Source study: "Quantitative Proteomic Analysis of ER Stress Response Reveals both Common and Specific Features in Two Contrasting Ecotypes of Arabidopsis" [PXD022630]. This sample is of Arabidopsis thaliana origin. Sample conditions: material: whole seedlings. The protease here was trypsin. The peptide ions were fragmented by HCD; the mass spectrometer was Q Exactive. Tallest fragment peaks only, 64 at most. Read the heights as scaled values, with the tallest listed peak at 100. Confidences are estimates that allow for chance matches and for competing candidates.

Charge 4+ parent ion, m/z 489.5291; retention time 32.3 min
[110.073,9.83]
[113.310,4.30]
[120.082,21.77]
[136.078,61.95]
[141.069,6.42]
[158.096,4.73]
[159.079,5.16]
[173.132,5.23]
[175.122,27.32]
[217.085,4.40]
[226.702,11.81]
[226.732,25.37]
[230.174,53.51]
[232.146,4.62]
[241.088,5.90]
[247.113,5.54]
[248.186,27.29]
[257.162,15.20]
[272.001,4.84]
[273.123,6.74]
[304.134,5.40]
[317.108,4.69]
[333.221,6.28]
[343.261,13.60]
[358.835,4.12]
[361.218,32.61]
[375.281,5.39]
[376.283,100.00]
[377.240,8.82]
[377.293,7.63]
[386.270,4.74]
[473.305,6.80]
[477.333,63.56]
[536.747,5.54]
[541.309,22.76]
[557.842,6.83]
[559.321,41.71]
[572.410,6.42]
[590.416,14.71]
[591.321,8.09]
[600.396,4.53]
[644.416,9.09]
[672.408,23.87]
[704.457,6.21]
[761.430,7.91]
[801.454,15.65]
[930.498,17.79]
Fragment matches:
- y1, 376.283
- y2, 477.333
- y3, 590.416
- y4, 704.457
- b1, 361.218
- b3, 559.321
- b4, 672.408
- b5, 801.454
- b6, 930.498
- y3-H2O, 572.410
- b3-H2O, 541.309
- a1, 333.221
- a4, 644.416
- internal-GT-H2O, 141.069
- internal-GT, 159.079
- internal-GTN, 273.123
- immonium Y, 136.078
- whole tag, 230.174
- y1 13C, 377.293
Rank 1: (+229.16)-MPTLEEYGTNLTK(+229.16)
Reliability: high
Modified residues: a TMT 6/10/11-plex tag on the N-terminus and a TMT 6/10/11-plex tag on K13; Order not fixed by the main ion series: P2-T3, Y7-T9